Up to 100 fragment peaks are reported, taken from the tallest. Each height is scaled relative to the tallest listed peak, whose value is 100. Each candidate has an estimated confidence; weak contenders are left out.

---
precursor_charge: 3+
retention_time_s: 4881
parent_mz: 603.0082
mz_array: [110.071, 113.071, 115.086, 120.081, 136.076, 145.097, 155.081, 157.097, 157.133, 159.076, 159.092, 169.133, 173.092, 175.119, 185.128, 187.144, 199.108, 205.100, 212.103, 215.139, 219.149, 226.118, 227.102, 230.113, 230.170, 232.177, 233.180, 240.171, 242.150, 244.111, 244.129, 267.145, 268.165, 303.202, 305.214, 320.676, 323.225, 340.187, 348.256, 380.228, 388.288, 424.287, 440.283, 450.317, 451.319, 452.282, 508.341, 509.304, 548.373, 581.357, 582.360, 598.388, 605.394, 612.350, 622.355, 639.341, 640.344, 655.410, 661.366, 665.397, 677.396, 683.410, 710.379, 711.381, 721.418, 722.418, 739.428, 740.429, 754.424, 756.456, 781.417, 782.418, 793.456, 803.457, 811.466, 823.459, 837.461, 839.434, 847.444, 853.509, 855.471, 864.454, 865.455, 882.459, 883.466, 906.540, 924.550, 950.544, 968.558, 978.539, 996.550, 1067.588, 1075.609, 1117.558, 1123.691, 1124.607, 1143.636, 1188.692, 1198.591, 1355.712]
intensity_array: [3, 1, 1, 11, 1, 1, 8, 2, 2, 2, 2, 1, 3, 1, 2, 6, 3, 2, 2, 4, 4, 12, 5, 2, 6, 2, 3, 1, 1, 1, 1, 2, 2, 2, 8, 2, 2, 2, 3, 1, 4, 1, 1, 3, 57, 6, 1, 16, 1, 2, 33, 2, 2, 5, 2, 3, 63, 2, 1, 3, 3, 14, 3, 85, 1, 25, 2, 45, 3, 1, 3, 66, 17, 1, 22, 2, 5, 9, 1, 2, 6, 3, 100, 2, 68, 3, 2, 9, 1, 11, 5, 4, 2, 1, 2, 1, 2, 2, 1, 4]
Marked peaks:
y1: 451.319
y2: 582.360
y3: 683.410
y4: 740.429
y5: 811.466
y6: 924.550
b1: 452.282
b2: 509.304
b3: 640.344
b4: 711.381
b5: 782.418
b6: 883.466
b7: 996.550
b8: 1067.588
b9: 1124.607
y3-H2O: 665.397
y4-H2O: 722.418
y5-H2O: 793.456
y6-H2O: 906.540
b6-H2O: 865.455
b7-H2O: 978.539
a1: 424.287
a3: 612.350
a5: 754.424
a6: 855.471
a7: 968.558
internal-AT-CO: 145.097
internal-AT-H2O: 155.081
internal-LA-CO: 157.133
internal-GT: 159.076
internal-AT: 173.092
internal-LA: 185.128
internal-TL-CO: 187.144
internal-AGT-H2O: 212.103
internal-TL: 215.139
internal-AAT-H2O: 226.118
internal-AGT: 230.113
internal-LAG: 242.150
internal-AAT: 244.129
immonium F: 120.081
tag ion: 305.214
Peptide call: [TMTpro]-FGMAATLAGTMK[TMTpro] (prob. 0.99)
Modifications: a TMTpro tag on the N-terminus and a TMTpro tag on K12 | Chemical formula: C68[13C]14H137N15[15N]4O21S2 | Precursor error: -0.1 ppm | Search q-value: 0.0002 | Organism: Rattus norvegicus | Residues the ladder does not order: none

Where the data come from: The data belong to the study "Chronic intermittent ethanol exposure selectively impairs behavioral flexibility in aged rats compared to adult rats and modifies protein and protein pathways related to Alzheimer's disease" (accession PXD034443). Sample species: Rattus norvegicus. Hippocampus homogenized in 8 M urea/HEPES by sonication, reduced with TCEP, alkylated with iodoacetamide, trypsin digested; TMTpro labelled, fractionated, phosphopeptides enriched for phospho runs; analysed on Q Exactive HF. Protease used: trypsin. Instrument: Q Exactive HF.